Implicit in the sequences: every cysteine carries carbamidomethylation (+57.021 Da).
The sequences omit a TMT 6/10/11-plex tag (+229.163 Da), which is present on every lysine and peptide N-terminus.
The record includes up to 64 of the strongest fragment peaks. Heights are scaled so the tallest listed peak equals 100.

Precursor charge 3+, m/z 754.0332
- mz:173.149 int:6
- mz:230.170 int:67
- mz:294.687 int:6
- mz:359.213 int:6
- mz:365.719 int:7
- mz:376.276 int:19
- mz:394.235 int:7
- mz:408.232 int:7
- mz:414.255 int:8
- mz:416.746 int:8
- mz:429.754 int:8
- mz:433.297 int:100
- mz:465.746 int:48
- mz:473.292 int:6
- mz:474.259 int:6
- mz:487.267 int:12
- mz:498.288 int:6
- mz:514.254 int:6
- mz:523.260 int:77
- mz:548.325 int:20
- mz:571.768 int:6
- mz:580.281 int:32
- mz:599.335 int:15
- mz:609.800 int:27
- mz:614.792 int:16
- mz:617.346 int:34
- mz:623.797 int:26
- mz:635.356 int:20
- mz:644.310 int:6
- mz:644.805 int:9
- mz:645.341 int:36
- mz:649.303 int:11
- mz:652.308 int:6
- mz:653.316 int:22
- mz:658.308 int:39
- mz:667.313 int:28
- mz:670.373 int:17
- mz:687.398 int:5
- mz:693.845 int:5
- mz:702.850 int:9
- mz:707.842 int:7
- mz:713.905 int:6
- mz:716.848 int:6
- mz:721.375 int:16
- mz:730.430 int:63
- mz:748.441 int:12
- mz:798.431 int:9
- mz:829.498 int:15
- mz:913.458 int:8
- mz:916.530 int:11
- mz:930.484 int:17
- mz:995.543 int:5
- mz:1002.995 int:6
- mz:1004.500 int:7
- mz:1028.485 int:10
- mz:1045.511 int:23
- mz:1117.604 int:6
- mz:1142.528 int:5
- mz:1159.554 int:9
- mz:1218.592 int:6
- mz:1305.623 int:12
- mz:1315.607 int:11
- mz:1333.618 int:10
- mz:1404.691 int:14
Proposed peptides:
1) ERTAQDDNSSVLS[Phospho]DGK | highly likely
Mods: phosphorylation on S13; Chemical formula: C83[13C]8H153N24[15N]2O38P; Calculated mass: 2259.0786 Da; Error: -0.4 ppm; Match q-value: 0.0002; Source protein: 26S proteasome regulatory subunit RPN2, putative (PF3D7_1466300, Q8IKH3); Location: 1012-1027; Protein's organism: Plasmodium falciparum; Observed mass: 2259.078 Da; Order taken from the database: R2-A4, L12-S13
Marked peaks:
* 230.170 = tag ion
* 359.213 = b1
* 365.719 = y5-H3PO4++
* 376.276 = y1
* 408.232 = b5++
* 433.297 = y2
* 465.746 = b6++
* 498.288 = b2-NH3
* 514.254 = b7-H2O++
* 523.260 = b7++
* 548.325 = y3
* 571.768 = b8-NH3++
* 580.281 = b8++
* 599.335 = b3-NH3
* 614.792 = b9-H2O++
* 617.346 = y4-H3PO4
* 623.797 = b9++
* 658.308 = b10-H2O++
* 667.313 = b10++
* 670.373 = b4-NH3
* 687.398 = b4
* 707.842 = b11-H2O++
* 716.848 = b11++
* 721.375 = precursor-H3PO4+++
* 730.430 = y5-H3PO4
* 798.431 = b5-NH3
* 829.498 = y6-H3PO4
* 913.458 = b6-NH3
* 916.530 = y7-H3PO4
* 930.484 = b6
* 1028.485 = b7-NH3
* 1045.511 = b7
* 1117.604 = y9-H3PO4
* 1142.528 = b8-NH3
* 1159.554 = b8
* 1305.623 = a10
* 1315.607 = b10-H2O
* 1333.618 = b10

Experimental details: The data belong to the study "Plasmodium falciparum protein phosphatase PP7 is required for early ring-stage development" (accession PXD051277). Sample origin: Plasmodium falciparum 3D7. Experimental condition: strain: 3D7 DiCre PP7-HA:loxP; material: schizonts (saponin-lysed parasite pellet); medium: RPMI 1640 with Albumax II in human erythrocytes; extract: SMOAC phosphopeptide enrichment, basic reversed-phase fractionation; tmt channels: vehicle (DMSO) vs rapamycin-induced PP7 disruption, 5 each; fraction: fraction 4. Digestion protease: trypsin. The spectra come from Orbitrap Eclipse, and fragmentation was by HCD.